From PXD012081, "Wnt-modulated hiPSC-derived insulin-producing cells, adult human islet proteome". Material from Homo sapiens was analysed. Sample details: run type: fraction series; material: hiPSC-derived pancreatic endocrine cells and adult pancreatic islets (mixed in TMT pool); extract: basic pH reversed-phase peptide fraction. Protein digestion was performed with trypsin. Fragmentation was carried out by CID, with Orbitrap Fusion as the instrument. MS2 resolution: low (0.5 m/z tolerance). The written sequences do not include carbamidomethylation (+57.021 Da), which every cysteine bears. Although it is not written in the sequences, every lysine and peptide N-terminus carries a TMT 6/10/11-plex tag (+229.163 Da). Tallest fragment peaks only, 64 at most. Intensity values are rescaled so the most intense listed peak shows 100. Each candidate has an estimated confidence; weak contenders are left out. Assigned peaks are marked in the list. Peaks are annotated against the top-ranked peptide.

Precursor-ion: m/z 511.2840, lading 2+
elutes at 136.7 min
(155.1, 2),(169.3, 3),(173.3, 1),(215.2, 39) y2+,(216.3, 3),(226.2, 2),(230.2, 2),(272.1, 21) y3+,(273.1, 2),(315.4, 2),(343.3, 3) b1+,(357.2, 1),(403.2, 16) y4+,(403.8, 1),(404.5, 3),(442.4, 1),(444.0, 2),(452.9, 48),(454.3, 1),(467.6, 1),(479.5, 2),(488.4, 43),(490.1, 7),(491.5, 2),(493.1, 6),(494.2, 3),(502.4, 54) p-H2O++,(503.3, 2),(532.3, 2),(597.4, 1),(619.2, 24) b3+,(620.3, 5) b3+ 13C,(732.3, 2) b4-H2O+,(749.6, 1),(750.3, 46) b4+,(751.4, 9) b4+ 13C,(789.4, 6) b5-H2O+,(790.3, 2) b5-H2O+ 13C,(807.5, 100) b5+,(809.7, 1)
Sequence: IFEMGPV - firm, 98%
PTMs: only the fixed ones; Molecular formula: C45[13C]4H77N8[15N]O12S; Calculated mass: 1020.5517 Da; Bonds covered: 4 of 6; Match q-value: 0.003; Measured neutral mass: 1020.553 Da; Peptide ends: one end was not made by the enzyme; Residues whose order the peaks leave open: F2-E3, P6-V7